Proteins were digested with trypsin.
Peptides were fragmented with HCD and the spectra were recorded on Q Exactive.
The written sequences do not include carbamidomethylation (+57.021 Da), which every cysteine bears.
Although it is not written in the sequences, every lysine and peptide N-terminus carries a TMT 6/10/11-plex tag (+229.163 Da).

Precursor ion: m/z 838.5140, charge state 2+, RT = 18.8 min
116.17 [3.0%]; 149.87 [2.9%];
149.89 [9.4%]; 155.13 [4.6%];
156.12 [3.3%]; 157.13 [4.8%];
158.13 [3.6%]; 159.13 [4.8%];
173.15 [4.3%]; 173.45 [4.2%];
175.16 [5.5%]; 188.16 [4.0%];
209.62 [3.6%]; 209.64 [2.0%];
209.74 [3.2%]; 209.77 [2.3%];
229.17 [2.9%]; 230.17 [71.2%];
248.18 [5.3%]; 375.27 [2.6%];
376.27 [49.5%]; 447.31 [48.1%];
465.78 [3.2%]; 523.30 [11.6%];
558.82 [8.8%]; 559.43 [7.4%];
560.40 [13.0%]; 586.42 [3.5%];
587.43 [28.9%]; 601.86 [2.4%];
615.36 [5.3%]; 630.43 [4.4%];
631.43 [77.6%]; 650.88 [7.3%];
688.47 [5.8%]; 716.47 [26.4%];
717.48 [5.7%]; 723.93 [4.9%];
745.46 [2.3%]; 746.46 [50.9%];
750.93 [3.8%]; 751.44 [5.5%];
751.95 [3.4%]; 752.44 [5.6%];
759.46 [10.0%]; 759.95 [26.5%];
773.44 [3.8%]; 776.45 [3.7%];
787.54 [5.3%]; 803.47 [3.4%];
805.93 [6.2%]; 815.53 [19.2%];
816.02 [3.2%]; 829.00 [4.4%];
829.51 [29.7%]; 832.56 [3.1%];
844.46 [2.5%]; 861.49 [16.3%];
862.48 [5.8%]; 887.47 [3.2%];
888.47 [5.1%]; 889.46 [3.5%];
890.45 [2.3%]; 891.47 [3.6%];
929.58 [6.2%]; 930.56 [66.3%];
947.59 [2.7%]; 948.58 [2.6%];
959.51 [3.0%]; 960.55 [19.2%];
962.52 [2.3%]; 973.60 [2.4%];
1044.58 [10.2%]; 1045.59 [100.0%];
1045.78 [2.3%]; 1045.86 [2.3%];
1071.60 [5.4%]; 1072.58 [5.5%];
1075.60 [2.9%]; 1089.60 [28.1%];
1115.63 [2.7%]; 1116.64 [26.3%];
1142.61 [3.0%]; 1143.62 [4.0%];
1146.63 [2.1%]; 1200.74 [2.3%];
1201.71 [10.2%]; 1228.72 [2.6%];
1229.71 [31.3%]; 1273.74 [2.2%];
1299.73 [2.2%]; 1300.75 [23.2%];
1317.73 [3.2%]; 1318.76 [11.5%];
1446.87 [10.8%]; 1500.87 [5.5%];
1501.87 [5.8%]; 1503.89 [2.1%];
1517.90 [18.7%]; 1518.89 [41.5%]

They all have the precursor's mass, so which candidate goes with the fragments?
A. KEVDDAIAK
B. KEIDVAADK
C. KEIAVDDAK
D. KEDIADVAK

Selected: A, KEVDDAIAK. Matching b and y ions: 21 for A, 7 for B, 11 for C and 10 for D.

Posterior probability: 0.99
Peak assignments:
| m/z | ion |
|---|---|
| 230.17 | intact tag |
| 376.27 | y1 |
| 447.31 | y2 |
| 465.78 | b4^2 |
| 523.30 | b5^2 |
| 558.82 | b6^2 |
| 559.43 | a1 |
| 560.40 | y3 |
| 587.43 | b1 |
| 615.36 | b7^2 |
| 631.43 | y4 |
| 650.88 | b8^2 |
| 716.47 | b2 |
| 746.46 | y5 |
| 787.54 | a3 |
| 815.53 | b3 |
| 829.51 | p-18^2 |
| 844.46 | y6-17 |
| 861.49 | y6 |
| 930.56 | b4 |
| 960.55 | y7 |
| 1045.59 | b5 |
| 1071.60 | y8-18 |
| 1089.60 | y8 |
| 1116.64 | b6 |
| 1201.71 | a7 |
| 1229.71 | b7 |
| 1300.75 | b8 |